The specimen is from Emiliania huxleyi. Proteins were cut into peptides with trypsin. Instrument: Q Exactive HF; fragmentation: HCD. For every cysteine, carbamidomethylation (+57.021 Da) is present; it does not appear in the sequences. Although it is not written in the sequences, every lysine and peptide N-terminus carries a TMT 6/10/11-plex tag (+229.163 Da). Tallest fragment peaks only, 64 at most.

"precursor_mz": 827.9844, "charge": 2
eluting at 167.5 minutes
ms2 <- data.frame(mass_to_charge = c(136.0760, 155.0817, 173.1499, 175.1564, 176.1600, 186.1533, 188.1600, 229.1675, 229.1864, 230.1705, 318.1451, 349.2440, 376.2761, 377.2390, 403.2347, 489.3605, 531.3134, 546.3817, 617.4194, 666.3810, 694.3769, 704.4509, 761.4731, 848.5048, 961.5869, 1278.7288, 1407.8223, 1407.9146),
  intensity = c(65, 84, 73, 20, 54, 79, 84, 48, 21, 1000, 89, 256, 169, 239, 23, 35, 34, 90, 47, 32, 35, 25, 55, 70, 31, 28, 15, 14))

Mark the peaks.
m/z 136.0760: immonium Y
m/z 155.0817: internal-PG
m/z 230.1705: cleaved tag
m/z 318.1451: internal-PGY
m/z 349.2440: a1
m/z 376.2761: y1
m/z 377.2390: b1
m/z 489.3605: y2
m/z 531.3134: b3
m/z 546.3817: y3
m/z 617.4194: y4
m/z 666.3810: a4
m/z 694.3769: b4
m/z 704.4509: y5
m/z 761.4731: y6
m/z 848.5048: y7
m/z 961.5869: y8
m/z 1278.7288: y11

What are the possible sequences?
FPGYLSGSAGLK (confidence 0.99)

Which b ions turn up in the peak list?
b1, b3 and b4.

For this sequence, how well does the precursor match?
With a calculated m/z of 827.9821, the error comes to +2.8 ppm.

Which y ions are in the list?
y1, y2, y3, y4, y5, y6, y7, y8 and y11.